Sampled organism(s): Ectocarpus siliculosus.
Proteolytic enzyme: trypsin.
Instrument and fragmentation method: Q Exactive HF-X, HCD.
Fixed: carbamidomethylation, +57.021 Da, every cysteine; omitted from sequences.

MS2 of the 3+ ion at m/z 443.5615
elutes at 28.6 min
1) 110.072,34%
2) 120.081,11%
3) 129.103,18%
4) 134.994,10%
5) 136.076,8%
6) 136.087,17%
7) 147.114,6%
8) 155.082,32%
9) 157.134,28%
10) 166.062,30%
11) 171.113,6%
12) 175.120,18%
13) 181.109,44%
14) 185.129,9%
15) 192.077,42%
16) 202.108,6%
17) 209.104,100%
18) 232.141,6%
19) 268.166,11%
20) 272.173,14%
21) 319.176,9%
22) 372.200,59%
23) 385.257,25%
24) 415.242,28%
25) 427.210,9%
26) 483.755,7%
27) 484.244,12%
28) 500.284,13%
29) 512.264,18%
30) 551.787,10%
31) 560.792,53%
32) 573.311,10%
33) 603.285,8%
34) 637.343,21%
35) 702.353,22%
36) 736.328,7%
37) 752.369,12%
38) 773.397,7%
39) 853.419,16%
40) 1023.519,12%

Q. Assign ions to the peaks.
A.
* 110.072 = immonium H
* 155.082 = internal PG
* 171.113 = internal GL
* 175.120 = y1
* 181.109 = a2
* 209.104 = b2
* 268.166 = internal PGL
* 272.173 = y2
* 319.176 = y5^2
* 385.257 = y3
* 427.210 = y7^2
* 483.755 = y8^2
* 484.244 = internal PGLTD
* 500.284 = y4
* 512.264 = y9^2
* 551.787 = y10-18^2
* 560.792 = y10^2
* 637.343 = y5
* 752.369 = y6
* 853.419 = y7
* 1023.519 = y9

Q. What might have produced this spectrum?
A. AHPGLTDHDLPR
Estimated confidence: 99%

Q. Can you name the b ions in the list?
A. b2.

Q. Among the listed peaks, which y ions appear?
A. y1, y2, y3, y4, y5, y6, y7, y8, y9 and y10.